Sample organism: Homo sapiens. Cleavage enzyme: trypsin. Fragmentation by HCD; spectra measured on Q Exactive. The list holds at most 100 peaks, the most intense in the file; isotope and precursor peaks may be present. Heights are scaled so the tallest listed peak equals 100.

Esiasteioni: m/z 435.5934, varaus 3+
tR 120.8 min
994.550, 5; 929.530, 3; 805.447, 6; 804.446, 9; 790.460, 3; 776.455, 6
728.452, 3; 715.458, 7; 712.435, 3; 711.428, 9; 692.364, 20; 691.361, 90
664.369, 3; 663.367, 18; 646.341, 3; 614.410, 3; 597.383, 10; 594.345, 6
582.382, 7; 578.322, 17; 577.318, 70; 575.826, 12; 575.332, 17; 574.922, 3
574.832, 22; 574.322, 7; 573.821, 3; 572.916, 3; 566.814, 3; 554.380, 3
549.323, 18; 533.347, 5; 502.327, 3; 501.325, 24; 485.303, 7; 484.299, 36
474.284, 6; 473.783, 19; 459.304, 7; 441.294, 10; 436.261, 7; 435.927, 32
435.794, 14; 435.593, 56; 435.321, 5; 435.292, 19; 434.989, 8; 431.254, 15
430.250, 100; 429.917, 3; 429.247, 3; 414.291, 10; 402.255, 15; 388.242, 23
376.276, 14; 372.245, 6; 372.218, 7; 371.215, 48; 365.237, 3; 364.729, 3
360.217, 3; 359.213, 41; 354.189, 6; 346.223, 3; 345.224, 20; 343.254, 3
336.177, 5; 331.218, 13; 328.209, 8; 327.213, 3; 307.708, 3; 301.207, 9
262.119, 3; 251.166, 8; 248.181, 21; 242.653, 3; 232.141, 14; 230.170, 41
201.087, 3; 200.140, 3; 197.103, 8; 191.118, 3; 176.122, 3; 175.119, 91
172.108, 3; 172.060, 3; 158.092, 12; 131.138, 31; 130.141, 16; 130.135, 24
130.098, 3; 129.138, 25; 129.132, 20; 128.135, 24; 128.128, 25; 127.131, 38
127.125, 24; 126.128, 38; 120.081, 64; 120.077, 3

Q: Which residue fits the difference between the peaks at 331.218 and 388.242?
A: Here the gap is 57.024, a match for glycine (G) with its residue mass of 57.021.

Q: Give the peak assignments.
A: immonium F = 120.081 | reporter ion = 126.128 | reporter ion = 127.125 | reporter ion = 127.131 | reporter ion = 128.128 | reporter ion = 128.135 | reporter ion = 129.132 | reporter ion = 129.138 | reporter ion = 130.135 | reporter ion = 130.141 | reporter ion = 131.138 | y(1)-NH3 = 158.092 | y(1) = 175.119 | y(1) 13C = 176.122 | intact tag = 230.170 | y(4)-NH3²⁺ = 242.653 | y(4)²⁺ = 251.166 | internal-FN = 262.119 | y(5)²⁺ = 307.708 | internal-IGR = 327.213 | y(2) = 331.218 | b(1) = 359.213 | b(1) 13C = 360.217 | y(6)²⁺ = 364.729 | y(3)-NH3 = 371.215 | y(3)-NH3 13C = 372.218 | y(3) = 388.242 | a(2) = 402.255 | prec-NH3³⁺ = 429.917 | b(2) = 430.250 | b(2) 13C = 431.254 | prec³⁺ = 435.593 | prec³⁺ 13C = 435.927 | prec³⁺ 13C2 = 436.261 | y(8)²⁺ = 473.783 | y(8)²⁺ 13C = 474.284 | y(4)-NH3 = 484.299 | y(4)-NH3 13C = 485.303 | y(4) = 501.325 | y(4) 13C = 502.327 | a(3) = 549.323 | b(3) = 577.318 | b(3) 13C = 578.322 | y(5)-NH3 = 597.383 | y(5) = 614.410 | a(4) = 663.367 | a(4) 13C = 664.369 | b(4) = 691.361 | b(4) 13C = 692.364 | y(6)-NH3 = 711.428 | y(6)-NH3 13C = 712.435 | y(6) = 728.452 | a(5) = 776.455 | b(5) = 804.446 | b(5) 13C = 805.447 | y(8)-NH3 = 929.530

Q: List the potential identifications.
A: [TMT6plex]-EAFNIIGRR
How sure: near certain, 99%

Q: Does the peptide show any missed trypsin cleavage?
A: Number missed: 1, directly after R8.

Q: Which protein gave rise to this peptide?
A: GPI-anchor transamidase component PIGS (PIGS, Q96S52), residues 177 to 185.